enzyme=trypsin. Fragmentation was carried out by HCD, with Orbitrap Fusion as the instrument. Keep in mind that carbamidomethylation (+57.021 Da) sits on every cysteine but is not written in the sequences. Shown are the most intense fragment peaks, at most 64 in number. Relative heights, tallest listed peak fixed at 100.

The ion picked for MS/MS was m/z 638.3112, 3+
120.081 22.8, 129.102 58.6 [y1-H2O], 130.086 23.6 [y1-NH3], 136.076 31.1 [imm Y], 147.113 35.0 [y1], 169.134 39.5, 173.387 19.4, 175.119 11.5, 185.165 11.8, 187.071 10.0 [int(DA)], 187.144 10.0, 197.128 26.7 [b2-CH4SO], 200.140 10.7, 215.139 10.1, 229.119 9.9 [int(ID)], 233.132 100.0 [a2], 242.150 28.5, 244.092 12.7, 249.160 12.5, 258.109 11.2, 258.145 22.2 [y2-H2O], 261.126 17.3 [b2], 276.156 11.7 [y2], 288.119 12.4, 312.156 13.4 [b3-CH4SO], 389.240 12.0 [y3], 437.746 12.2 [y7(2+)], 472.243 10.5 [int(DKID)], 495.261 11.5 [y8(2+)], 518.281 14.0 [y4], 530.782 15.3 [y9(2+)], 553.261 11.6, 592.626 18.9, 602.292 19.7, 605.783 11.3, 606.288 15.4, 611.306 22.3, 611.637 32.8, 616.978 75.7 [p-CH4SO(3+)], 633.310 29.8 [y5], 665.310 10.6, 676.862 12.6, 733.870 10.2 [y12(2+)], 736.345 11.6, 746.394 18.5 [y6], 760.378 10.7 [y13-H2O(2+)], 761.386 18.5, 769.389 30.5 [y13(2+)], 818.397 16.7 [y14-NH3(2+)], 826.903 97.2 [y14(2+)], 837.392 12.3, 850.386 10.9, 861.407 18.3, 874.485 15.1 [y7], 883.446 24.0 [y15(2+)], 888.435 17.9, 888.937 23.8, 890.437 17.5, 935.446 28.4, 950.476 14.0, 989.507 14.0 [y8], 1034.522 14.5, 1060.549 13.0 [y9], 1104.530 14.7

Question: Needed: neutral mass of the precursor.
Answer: Neutral mass: 1911.912 Da; formula: (m/z − 1.00728) × 3.

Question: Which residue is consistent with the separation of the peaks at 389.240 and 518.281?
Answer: The gap equals 129.041 and corresponds to glutamate (E), which has a residue mass of 129.043.

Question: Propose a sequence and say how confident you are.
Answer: M[Oxidation]IDADKYADKIDELEK
Probability: 99%

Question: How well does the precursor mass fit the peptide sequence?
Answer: Since the calculated m/z is 638.3118, the error works out to -0.9 ppm.

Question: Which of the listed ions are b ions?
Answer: b2.

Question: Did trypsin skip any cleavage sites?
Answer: The number of missed sites is 2: after K6 and K10.

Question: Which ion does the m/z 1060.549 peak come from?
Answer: That peak, m/z 1060.549, is y9: the last 9 residues (ADKIDELEK), charge 1+.